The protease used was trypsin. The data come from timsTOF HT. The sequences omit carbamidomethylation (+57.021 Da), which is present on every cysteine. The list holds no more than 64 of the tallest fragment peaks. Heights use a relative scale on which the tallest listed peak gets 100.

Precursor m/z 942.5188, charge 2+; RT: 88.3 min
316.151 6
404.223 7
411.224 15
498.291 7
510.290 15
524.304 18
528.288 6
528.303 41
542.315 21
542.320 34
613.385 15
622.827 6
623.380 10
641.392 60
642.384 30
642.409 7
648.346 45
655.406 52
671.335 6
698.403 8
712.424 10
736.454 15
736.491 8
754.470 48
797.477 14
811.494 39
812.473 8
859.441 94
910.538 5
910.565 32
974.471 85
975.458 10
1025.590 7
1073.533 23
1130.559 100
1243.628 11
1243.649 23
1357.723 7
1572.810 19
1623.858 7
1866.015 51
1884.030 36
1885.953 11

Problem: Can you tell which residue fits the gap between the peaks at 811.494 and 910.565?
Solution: The gap equals 99.071 and corresponds to valine (V), which has a residue mass of 99.068.

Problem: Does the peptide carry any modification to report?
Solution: No reportable modification.

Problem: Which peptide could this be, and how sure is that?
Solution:
* VLVSELIGVDPNPFTQR | 0.99

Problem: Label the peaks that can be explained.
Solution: 404.223 is y3 +TQR, 648.346 is y5 +PF, 859.441 is y7 +PN, 974.471 is y8 +D, 1073.533 is y9 +V, 1130.559 is y10 +G, 1243.649 is y11 +I, 1572.810 is y14 +SEL, 528.303 is b5, 641.392 is b6 +L, 754.470 is b7 +I, 811.494 is b8 +G, 910.565 is b9 +V, 1025.590 is b10 +D, 510.290 is b5-H2O, 623.380 is b6-H2O, 736.454 is b7-H2O, 1884.030 is precursor, 316.151 is VSE internal

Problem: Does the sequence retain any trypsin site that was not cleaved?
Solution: Zero.

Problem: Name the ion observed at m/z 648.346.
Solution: m/z 648.346 is identified as y5, representing the last 5 residues (PFTQR), charge 1+.

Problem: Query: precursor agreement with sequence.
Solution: A theoretical m/z of 942.5149 puts the error at +4.1 ppm.